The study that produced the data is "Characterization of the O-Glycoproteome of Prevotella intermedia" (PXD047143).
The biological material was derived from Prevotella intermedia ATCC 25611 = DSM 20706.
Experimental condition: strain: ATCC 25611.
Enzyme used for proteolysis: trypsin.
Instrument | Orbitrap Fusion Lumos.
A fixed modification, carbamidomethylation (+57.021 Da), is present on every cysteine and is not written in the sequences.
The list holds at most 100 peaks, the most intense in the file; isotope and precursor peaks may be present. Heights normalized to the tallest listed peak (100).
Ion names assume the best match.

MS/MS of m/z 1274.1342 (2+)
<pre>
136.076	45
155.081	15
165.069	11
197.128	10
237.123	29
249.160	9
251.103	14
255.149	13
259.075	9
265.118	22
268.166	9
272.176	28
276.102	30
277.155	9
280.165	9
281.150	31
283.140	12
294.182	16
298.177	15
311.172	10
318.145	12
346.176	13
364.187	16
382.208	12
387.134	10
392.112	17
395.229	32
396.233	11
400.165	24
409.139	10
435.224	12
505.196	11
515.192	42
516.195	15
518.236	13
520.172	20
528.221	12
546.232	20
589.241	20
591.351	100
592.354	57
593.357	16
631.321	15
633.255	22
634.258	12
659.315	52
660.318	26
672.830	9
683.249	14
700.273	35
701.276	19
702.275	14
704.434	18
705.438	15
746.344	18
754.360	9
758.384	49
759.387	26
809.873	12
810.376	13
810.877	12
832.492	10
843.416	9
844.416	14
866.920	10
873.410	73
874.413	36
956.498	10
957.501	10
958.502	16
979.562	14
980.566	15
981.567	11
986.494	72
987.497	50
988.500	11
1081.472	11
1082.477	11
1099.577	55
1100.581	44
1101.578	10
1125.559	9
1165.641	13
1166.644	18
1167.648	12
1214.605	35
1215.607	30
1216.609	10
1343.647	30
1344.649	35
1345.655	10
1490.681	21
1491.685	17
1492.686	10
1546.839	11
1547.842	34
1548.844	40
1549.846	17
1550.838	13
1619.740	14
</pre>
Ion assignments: 136.076 [Y immonium], 281.150 [y_2], 364.187 [y_3-H2O], 392.112 [internal-DEM(ox)], 435.224 [y_4-H2O], 505.196 [internal-LDEM(ox)], 518.236 [a_5], 520.172 [internal-DEM(ox)Q], 528.221 [b_5-H2O], 546.232 [b_5], 631.321 [a_6], 659.315 [b_6], 660.318 [b_6 iso1], 758.384 [b_7], 759.387 [b_7 iso1], 809.873 [b_14^2], 810.376 [b_14^2 iso1], 810.877 [b_14^2 iso2], 873.410 [b_8], 874.413 [b_8 iso1], 958.502 [a_9], 986.494 [b_9], 987.497 [b_9 iso1], 988.500 [b_9 iso2], 1099.577 [b_10], 1100.581 [b_10 iso1], 1101.578 [b_10 iso2], 1214.605 [b_11], 1215.607 [b_11 iso1], 1216.609 [b_11 iso2], 1343.647 [b_12], 1344.649 [b_12 iso1], 1345.655 [b_12 iso2], 1490.681 [b_13], 1491.685 [b_13 iso1], 1492.686 [b_13 iso2]
Peptide call: ASYSHLVDILDEM(ox)QISYIATYV
Estimated confidence: highly likely, 90%
Lower-ranked matches: nothing close
Molecular formula: C115H175N25O38S | Monoisotopic mass: 2546.2251 Da | Bonds covered: 11 of 21 | Peptide ends: one end was not made by the enzyme